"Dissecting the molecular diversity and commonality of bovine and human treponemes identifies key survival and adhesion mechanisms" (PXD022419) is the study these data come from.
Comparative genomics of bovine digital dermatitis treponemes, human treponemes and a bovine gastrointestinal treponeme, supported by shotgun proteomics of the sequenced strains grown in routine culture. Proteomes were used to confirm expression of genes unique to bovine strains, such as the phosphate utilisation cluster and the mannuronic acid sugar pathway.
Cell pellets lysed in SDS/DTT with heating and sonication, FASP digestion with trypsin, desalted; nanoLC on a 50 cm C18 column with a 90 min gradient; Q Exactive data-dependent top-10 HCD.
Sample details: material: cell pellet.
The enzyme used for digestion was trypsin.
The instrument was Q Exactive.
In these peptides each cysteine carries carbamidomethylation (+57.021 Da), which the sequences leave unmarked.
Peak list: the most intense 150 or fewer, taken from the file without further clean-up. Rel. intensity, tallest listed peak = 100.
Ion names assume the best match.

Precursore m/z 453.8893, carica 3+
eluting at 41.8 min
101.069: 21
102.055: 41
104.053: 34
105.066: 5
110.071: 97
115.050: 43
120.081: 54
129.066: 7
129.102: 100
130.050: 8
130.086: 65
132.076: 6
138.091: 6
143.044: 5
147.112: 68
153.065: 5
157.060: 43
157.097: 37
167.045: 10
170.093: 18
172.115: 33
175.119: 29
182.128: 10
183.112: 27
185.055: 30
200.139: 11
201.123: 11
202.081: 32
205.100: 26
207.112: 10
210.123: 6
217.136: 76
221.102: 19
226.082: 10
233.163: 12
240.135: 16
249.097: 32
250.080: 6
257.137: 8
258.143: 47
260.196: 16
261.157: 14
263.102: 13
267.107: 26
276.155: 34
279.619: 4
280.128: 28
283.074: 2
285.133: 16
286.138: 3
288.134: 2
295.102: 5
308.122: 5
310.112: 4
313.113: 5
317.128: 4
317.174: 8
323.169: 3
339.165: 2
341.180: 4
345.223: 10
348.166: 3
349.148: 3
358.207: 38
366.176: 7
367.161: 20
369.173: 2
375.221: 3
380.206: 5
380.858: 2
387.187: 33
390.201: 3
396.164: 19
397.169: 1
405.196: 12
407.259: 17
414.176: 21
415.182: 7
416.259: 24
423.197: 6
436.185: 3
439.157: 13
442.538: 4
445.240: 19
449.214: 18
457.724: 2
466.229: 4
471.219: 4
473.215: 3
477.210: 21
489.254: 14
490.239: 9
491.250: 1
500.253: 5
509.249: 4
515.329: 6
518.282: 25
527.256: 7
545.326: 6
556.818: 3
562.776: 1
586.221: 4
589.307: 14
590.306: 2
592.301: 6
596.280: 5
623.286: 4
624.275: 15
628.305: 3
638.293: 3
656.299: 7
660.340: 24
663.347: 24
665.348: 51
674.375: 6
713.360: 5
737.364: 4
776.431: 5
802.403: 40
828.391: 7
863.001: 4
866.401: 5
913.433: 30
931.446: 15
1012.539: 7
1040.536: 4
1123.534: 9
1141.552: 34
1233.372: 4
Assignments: y1 = 147.112, y2 = 276.155, y3 = 405.196, y4 = 518.282, y5 = 665.348, y6 = 802.403, y7 = 931.446, y7++ = 466.229, b2 = 202.081, y1-H2O = 129.102, y1-NH3 = 130.086, y2-H2O = 258.143, y3-H2O = 387.187, y7-H2O = 913.433, y9-NH3 = 1141.552, y10-NH3++ = 628.305, b2-NH3 = 185.055, b3-NH3 = 313.113, int. VEH-H2O = 348.166, int. VEH = 366.176, int. FLE = 390.201, int. EHF-H2O = 396.164, int. EHF = 414.176, int. NQVE = 471.219, int. EHFL = 527.256, Q immonium = 101.069, E immonium = 102.055, H immonium = 110.071, F immonium = 120.081, int. EHF-H2O isotope = 397.169, int. EHF isotope = 415.182
Top hit: SNQVEHFLEEK
Conf.: 99%
PTMs: none
Elemental formula: C59H90N16O21
Precursor mass error: -0.4 ppm
Share of listed intensity explained: 44%
Backbone bonds with an ion: 8 of 10
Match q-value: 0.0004
Neutral mass: 1358.646 Da